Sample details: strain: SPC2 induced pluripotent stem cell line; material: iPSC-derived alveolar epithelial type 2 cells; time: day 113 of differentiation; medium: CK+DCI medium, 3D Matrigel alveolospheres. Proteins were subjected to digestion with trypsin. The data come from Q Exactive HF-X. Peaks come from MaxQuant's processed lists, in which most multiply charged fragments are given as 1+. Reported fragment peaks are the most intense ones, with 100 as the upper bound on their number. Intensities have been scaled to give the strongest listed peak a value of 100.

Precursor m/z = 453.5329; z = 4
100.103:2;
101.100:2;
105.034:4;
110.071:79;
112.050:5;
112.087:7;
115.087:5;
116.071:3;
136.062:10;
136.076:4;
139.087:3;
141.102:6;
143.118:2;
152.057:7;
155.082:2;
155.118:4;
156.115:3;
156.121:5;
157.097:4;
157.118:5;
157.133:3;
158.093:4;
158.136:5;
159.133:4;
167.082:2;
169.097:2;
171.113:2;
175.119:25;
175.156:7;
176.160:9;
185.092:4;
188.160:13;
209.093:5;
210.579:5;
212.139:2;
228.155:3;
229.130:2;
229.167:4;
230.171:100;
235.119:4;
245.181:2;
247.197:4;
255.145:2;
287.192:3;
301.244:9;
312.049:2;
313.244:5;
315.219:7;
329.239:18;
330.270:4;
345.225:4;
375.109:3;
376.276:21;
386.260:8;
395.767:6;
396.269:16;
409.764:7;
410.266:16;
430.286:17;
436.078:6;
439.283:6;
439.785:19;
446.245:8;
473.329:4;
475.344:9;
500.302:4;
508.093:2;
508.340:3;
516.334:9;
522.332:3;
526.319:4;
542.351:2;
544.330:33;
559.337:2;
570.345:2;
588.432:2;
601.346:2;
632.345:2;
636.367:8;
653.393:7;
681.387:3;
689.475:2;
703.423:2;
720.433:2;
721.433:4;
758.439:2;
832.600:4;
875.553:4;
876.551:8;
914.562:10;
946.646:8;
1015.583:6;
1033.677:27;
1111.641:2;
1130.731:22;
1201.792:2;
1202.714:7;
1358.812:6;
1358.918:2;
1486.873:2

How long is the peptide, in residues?
It has 10 residues.

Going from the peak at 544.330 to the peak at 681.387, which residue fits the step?
gap=137.057; residue=histidine (H); residue mass=137.059

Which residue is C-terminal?
K, that is, lysine.

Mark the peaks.
230.17 tag ion | 110.07 imm(H) | 544.33 b3 | 1033.68 y5 | 1130.73 y6 | 376.28 y1 | 329.24 b1 | 430.29 b2 | 301.24 a1 | 475.34 y2 | 516.33 a3 | 946.65 y4 | 653.39 a4 | 832.60 y3 | 526.32 b3-H2O | 681.39 b4 | 508.34 y5-H2O^2 | 559.34 internal SNK[+229.1629]

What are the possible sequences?
- [+229.1629]-VTNHPSNK[+229.1629]VK[+229.1629]	99%

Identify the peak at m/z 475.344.
m/z 475.344 is labelled y2, which refers to the last 2 residues (VK), charge 1+.

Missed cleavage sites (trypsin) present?
1 left uncut: after K8.